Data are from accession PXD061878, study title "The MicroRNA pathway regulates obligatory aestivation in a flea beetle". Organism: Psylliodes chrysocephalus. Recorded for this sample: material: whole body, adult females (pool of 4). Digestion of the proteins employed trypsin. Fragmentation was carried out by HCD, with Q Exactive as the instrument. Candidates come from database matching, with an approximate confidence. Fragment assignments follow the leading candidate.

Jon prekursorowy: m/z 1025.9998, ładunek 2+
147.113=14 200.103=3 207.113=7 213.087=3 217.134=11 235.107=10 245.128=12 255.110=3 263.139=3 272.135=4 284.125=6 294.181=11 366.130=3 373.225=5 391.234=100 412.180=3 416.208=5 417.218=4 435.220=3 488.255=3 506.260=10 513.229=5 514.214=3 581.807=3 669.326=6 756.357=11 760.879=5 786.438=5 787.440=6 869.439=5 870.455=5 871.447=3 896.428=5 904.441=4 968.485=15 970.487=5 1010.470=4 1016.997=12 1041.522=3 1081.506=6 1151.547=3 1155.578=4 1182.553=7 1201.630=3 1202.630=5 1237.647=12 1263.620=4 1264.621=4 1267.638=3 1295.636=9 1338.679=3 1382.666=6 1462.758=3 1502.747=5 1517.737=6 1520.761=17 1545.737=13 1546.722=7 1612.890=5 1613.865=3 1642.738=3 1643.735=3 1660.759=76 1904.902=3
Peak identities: y3 at 391.234; b14 at 1660.759; y16++ at 968.485; y1 at 147.113; b13 at 1545.737; int. PF at 245.128; precursor-H2O++ at 1016.997; int. PF-CO at 217.134; y2 at 294.181; y6 at 756.357; int. FS at 235.107; y4 at 506.260; b11 at 1295.636; b10 at 1182.553; int. FS-CO at 207.113; y5 at 669.326; b9 at 1081.506; b12 at 1382.666; a13 at 1517.737; y8 at 970.487; b7 at 896.428; y7 at 869.439; y3-H2O at 373.225; b8 at 1010.470; b2 at 272.135; y10 at 1155.578; b14-NH3 at 1643.735; a11 at 1267.638; b2-NH3 at 255.110; y9 at 1041.522; y4-H2O at 488.255; b14-H2O at 1642.738; int. DP at 213.087; int. SYD at 366.130
Best candidate: DRYFSNLNATLSYDPFK (prob. 99%)
Modified residues: none | Error: +2.7 ppm | Organism: Psylliodes chrysocephalus | Neutral mass: 2049.985 Da